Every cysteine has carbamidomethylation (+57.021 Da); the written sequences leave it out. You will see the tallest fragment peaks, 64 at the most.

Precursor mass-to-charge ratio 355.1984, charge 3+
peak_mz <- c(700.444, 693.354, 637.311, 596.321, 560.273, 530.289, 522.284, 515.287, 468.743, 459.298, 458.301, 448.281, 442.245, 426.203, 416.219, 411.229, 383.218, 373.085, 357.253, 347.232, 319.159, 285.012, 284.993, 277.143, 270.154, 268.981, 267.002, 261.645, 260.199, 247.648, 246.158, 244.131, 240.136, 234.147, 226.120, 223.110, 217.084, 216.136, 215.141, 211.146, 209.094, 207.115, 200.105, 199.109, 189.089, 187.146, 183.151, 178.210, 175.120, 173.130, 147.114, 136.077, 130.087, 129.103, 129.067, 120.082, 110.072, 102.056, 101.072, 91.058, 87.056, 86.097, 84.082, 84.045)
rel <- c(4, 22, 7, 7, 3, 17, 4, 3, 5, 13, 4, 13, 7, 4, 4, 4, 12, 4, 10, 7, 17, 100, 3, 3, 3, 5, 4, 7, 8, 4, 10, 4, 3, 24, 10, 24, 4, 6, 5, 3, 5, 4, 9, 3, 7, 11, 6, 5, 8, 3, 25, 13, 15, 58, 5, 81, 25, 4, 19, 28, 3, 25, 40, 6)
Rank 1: KIANDFN(+0.98)LK - high
Mods: deamidation on N7
Calculated mass: 1062.5710 Da
Share of listed intensity explained: 36%
Order not shown by the fragments: K1-N4, F6-N7
Annotated peaks: K-NH3 immonium = 84.082 | L/I immonium = 86.097 | N immonium = 87.056 | F immonium = 120.082 | y1-H2O = 129.103 | y1-NH3 = 130.087 | y1 = 147.114 | y2 = 260.199 | y4^2+ = 261.645 | y5^2+ = 319.159 | y4 = 522.284 | y5 = 637.311

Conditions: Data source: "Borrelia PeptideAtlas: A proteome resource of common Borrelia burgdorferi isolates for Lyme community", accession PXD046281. The sample under study is from Borreliella burgdorferi. Sample details: run type: fraction series; strain: B31-5A4; extract: total proteome, high pH reversed-phase fractionation; fraction: fraction 14.